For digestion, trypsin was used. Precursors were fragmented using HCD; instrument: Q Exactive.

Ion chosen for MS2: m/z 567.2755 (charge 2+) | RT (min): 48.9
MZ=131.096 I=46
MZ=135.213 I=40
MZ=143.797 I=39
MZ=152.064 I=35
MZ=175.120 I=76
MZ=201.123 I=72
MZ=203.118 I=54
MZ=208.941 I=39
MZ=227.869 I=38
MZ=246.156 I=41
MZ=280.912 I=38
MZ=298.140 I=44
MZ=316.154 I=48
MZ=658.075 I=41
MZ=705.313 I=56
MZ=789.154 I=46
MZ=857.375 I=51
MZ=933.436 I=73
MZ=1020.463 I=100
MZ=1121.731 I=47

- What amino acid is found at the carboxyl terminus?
  Arginine [R].

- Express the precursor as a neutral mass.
  1132.536 Da, i.e. (m/z − 1.00728) × 2.

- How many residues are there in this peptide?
  It has 10 residues.

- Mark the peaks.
  - 175.12: y1 +R
- 246.16: y2 +A
- 705.31: y6
- 933.44: y8 +DI
- 1020.46: y9 +S
- 201.12: b2 +IS
- 316.15: b3 +D
- 298.14: b3-H2O

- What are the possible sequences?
  ISDINSEEAR (very high)

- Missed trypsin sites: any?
  No site was missed.

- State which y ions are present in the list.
  y1, y2, y6, y8 and y9.